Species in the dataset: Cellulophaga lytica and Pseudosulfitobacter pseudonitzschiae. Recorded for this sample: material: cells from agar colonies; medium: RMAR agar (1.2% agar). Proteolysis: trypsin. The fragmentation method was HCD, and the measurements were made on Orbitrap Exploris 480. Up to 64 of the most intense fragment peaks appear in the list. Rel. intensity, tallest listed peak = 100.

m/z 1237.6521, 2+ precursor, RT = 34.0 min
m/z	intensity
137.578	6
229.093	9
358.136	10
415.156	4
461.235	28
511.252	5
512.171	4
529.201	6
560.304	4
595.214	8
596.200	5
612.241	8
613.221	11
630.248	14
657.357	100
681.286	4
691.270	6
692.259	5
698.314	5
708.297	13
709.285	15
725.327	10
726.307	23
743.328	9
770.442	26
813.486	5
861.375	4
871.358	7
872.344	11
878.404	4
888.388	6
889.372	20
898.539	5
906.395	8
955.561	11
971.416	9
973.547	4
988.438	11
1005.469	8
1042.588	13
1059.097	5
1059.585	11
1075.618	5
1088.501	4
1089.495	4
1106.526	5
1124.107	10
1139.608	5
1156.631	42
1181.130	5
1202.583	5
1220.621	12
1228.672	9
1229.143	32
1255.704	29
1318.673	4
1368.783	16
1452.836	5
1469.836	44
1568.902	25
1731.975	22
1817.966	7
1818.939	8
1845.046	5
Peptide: NNEGNTLYVTLVNSGKLPVGQEK - 0.99
Modified residues: none | Monoisotopic mass: 2473.2813 Da | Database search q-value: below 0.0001 | Taxon: Cellulophaga lytica | Measured neutral mass: 2473.290 Da | Residues the ladder does not order: G20-K23
Peak identities:
| m/z | ion |
|---|---|
| 657.357 | y6+ |
| 1469.836 | y14+ |
| 1156.631 | y11+ |
| 1229.143 | precursor-NH3++ |
| 1255.704 | y12+ |
| 461.235 | y4+ |
| 770.442 | y7+ |
| 1568.902 | y15+ |
| 726.307 | b7-NH3+ |
| 1731.975 | y16+ |
| 889.372 | b8-NH3+ |
| 1368.783 | y13+ |
| 630.248 | b6+ |
| 1042.588 | y10+ |
| 955.561 | y9+ |
| 988.438 | b9-NH3+ |
| 613.221 | b6-NH3+ |
| 725.327 | b7-H2O+ |
| 358.136 | b3+ |
| 743.328 | b7+ |
| 229.093 | b2+ |
| 906.395 | b8+ |
| 1005.469 | b9+ |
| 612.241 | b6-H2O+ |
| 888.388 | b8-H2O+ |
| 529.201 | b5+ |
| 898.539 | y8+ |
| 1106.526 | b10+ |
| 1202.583 | b11-NH3+ |
| 1139.608 | y11-NH3+ |
| 1059.097 | y20++ |
| 1845.046 | y17+ |
| 511.252 | int. PVGQE |
| 1318.673 | b12+ |
| 1089.495 | b10-NH3+ |
| 560.304 | y5+ |
| 415.156 | b4+ |
| 973.547 | y18++ |
| 1088.501 | b10-H2O+ |
| 878.404 | a8+ |
| 512.171 | b5-NH3+ |